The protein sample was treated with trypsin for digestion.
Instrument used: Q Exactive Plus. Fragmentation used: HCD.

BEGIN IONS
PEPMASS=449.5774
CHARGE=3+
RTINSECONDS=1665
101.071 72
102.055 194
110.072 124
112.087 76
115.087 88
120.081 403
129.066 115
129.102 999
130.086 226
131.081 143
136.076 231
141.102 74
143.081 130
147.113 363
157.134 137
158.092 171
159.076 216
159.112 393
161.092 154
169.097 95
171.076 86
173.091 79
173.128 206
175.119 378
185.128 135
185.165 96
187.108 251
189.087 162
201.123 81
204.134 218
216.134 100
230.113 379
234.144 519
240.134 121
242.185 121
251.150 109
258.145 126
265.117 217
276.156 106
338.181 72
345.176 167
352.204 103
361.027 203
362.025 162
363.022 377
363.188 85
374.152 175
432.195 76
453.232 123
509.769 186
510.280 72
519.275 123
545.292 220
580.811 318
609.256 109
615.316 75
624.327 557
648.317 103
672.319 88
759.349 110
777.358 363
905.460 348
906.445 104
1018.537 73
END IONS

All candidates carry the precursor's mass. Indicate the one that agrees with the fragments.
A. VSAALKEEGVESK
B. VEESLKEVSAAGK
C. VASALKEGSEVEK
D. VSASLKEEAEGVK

A, peptide VSAALKEEGVESK.

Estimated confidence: 99%
Annotated peaks:
- 102.055: immonium E
- 115.087: internal AA-CO
- 129.102: y1-H2O
- 130.086: y1-NH3
- 131.081: internal SA-CO
- 143.081: internal AA
- 147.113: y1
- 157.134: internal AL-CO
- 159.076: internal SA
- 159.112: a2
- 169.097: b2-H2O
- 173.091: y3-H2O²⁺
- 185.128: internal AL
- 187.108: b2
- 216.134: y2-H2O
- 230.113: internal SAA
- 234.144: y2
- 240.134: b3-H2O
- 242.185: internal LK
- 258.145: b3
- 345.176: y3-H2O
- 363.188: y3
- 453.232: y8²⁺
- 509.769: y9²⁺
- 519.275: y5
- 545.292: y10²⁺
- 580.811: y11²⁺
- 615.316: y12-H2O²⁺
- 624.327: y12²⁺
- 648.317: y6
- 759.349: y7-H2O
- 777.358: y7
- 905.460: y8
- 1018.537: y9